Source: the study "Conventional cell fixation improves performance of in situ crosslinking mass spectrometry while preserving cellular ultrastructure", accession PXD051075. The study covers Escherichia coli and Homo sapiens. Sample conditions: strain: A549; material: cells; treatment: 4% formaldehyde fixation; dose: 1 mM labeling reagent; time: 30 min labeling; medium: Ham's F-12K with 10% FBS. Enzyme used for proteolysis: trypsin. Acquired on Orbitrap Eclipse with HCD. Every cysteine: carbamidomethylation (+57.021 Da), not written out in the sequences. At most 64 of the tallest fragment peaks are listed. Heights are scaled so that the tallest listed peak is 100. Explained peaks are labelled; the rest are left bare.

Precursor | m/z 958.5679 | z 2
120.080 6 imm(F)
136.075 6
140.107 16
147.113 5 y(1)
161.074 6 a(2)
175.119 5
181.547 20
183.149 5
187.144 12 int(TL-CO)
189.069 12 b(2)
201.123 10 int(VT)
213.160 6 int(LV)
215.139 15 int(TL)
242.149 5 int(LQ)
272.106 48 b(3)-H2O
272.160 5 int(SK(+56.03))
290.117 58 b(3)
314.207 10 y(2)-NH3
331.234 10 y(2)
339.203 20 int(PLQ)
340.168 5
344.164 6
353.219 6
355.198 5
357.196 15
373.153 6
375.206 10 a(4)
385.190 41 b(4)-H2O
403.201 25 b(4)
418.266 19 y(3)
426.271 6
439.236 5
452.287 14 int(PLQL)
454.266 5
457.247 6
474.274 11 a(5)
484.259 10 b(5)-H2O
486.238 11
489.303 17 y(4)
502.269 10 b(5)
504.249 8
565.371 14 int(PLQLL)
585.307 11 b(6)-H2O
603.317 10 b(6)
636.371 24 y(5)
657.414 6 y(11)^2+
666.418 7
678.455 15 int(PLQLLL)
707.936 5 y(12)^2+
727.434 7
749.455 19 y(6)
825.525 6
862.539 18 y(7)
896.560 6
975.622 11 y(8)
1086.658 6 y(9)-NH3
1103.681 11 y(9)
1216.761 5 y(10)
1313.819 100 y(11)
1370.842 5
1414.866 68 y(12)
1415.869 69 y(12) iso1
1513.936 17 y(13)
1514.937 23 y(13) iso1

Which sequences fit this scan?
GMTLVTPLQLLLFASK(+56.03)K
ID confidence: 90%

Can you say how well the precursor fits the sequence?
We calculate m/z 958.5681, so the error is -0.2 ppm.

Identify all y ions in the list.
y1, y2, y3, y4, y5, y6, y7, y8, y9, y10, y11, y12 and y13.